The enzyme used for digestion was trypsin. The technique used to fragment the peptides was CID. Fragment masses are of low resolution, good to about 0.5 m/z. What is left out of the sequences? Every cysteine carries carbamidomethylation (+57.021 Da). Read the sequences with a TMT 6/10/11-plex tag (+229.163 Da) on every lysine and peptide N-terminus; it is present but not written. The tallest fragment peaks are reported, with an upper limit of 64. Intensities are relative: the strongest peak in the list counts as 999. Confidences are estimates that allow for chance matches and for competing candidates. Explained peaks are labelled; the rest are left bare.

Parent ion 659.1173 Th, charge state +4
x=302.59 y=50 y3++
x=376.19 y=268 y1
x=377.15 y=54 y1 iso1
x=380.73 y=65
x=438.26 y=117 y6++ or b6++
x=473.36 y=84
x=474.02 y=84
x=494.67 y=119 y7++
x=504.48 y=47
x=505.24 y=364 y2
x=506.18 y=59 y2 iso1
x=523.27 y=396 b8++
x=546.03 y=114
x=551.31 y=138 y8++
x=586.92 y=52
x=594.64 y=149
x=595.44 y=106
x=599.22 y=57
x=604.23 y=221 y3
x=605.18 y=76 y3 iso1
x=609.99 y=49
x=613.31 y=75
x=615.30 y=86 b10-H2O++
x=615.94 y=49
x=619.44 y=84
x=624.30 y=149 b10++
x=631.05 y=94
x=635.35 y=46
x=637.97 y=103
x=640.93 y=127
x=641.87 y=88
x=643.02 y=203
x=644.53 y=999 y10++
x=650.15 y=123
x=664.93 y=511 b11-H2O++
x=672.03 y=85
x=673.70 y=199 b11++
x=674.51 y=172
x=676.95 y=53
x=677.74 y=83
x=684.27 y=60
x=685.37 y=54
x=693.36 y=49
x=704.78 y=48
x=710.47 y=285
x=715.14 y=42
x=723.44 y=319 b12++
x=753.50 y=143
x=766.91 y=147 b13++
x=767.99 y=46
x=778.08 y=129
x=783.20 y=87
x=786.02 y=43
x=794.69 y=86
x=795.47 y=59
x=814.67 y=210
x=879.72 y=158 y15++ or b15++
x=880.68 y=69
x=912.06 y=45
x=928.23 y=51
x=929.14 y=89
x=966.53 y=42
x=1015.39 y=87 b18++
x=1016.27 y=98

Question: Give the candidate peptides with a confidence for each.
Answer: TLSSCPAVDSVVSLLDGVVEK
Reliability: near certain, 99%
Alternatives: n/a

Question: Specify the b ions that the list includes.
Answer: b8, b10, b11, b12, b13 and b18.

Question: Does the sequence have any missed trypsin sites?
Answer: None.

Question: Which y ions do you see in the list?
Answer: y1, y2, y3, y7, y8 and y10.

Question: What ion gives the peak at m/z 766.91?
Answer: What appears at m/z 766.91 is b13++, namely the first 13 residues (TLSSCPAVDSVVS), charge 2+.